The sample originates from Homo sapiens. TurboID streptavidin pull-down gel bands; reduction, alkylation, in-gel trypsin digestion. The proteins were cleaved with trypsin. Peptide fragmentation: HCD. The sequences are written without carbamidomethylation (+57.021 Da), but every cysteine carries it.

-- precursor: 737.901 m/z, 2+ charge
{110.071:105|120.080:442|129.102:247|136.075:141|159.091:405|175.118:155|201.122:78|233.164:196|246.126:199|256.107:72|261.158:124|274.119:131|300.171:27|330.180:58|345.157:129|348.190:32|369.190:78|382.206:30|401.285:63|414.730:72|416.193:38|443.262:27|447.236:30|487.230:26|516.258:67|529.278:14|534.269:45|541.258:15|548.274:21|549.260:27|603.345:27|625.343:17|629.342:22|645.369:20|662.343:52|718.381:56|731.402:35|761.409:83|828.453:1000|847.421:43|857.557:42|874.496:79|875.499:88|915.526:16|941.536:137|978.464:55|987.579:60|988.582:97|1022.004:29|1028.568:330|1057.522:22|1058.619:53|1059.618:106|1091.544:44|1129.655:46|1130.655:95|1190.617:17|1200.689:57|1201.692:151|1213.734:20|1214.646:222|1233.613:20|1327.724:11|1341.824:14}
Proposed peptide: FLWSLPQSDLLR (prob. 0.99)
Modifications: none; Elemental formula: C70H107N17O18; Backbone bonds with an ion: 9 of 11; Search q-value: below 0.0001; Taxon: Homo sapiens; Measured neutral mass: 1473.787 Da; Residues the ladder does not order: S8-D9
Fragment assignments: 175.118 y1 | 401.285 y3 | 603.345 y5 | 731.402 y6 | 828.453 y7 | 414.730 y7(2+) | 941.536 y8 | 1028.568 y9 | 1214.646 y10 | 1327.724 y11 | 261.158 b2 | 447.236 b3 | 534.269 b4 | 516.258 b4-H2O | 629.342 b5-H2O | 233.164 a2 | 201.122 int. SL | 256.107 int. WS-H2O | 274.119 int. WS | 300.171 int. LW | 541.258 int. PQSDL | 120.080 imm. F | 159.091 imm. W